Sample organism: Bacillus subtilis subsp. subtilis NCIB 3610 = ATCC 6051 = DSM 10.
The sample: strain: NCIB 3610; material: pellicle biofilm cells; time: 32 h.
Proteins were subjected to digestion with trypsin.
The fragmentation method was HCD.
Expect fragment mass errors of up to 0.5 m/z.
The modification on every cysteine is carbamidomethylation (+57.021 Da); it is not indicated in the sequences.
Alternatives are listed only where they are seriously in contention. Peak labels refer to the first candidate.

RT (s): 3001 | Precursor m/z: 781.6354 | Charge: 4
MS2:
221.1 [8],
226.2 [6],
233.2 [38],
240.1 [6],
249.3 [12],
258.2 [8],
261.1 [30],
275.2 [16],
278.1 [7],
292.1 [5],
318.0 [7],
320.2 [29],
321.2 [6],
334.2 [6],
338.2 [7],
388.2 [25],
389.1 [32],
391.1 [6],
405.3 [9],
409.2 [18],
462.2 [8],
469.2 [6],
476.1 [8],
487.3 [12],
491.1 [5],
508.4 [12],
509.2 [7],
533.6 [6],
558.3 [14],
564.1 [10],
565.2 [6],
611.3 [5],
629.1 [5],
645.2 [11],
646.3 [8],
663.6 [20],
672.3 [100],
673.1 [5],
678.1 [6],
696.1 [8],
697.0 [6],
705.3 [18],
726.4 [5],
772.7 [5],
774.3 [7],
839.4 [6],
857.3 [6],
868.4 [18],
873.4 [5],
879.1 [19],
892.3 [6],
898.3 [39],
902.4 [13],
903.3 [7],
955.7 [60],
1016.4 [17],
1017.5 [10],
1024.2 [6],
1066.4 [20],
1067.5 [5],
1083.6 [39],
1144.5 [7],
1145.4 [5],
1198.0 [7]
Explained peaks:
- 898.3: y16 2+
- 320.2: b3
- 879.1: y24 3+
- 409.2: y3
- 1016.4: y9
- 902.4: y8
- 508.4: y4
- 645.2: y5
- 1017.5: y9 M+1
- 405.3: a4
- 774.3: y6
- 338.2: y2
- 1198.0: y21 2+
- 903.3: y8 M+1
- 1144.5: y10
- 391.1: y3-H2O
- 292.1: a3
- 491.1: y4-NH3
- 726.4: y12 2+
- 1145.4: y10 M+1
Putative peptide: VGYLGPAATFTHLAVSSCFQNGAEHVAYR
Confidence in the match: 0.99
Mods: only the fixed ones
Molecular formula: C140H207N39O41S
Calculated mass: 3122.5032 Da
Precursor mass error: +3.0 ppm
Matched intensity: 27%
Cleavages seen: 13 of 28
Neutral mass: 3122.512 Da
Residues whose order the peaks leave open: V1-Y3, L4-G5, P6-A8, T9-L13, A14-S17, C18-F19, G22-A23, Y28-R29